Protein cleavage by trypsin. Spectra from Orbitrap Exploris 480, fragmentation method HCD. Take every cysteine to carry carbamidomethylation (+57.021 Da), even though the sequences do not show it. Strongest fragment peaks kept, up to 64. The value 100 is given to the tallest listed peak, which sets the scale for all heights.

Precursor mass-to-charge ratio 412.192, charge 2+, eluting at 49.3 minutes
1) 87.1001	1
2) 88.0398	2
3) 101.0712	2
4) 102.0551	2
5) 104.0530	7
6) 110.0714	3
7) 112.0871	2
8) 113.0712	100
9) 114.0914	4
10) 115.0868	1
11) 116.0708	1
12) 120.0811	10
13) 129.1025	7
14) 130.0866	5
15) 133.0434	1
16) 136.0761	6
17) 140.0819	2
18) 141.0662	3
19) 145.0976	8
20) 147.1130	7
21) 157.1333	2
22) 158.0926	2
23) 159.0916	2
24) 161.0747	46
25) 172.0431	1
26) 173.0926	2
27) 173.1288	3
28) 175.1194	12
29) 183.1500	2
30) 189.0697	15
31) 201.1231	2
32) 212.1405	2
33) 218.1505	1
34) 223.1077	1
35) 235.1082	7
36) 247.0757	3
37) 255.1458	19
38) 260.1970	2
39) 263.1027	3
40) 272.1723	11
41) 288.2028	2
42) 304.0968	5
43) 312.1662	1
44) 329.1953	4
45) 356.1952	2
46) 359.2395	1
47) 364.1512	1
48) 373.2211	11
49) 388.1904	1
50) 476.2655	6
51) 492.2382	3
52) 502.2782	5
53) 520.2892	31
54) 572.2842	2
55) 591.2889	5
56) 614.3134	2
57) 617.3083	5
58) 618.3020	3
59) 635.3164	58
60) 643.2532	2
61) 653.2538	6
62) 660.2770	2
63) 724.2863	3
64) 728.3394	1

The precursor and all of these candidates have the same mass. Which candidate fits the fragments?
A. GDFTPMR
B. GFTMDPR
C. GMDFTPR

C

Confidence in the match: 0.99
Peak identities:
mz,ion
175.1194,y1+
272.1723,y2+
373.2211,y3+
520.2892,y4+
635.3164,y5+
189.0697,b2+
304.0968,b3+
158.0926,y1-NH3+
255.1458,y2-NH3+
356.1952,y3-NH3+
502.2782,y4-H2O+
617.3083,y5-H2O+
161.0747,a2+
235.1082,int(DF-CO)
247.0757,int(MD)
263.1027,int(DF)
364.1512,int(DFT)
88.0398,imm D
104.0530,imm M
112.0871,imm R-NH3
120.0811,imm F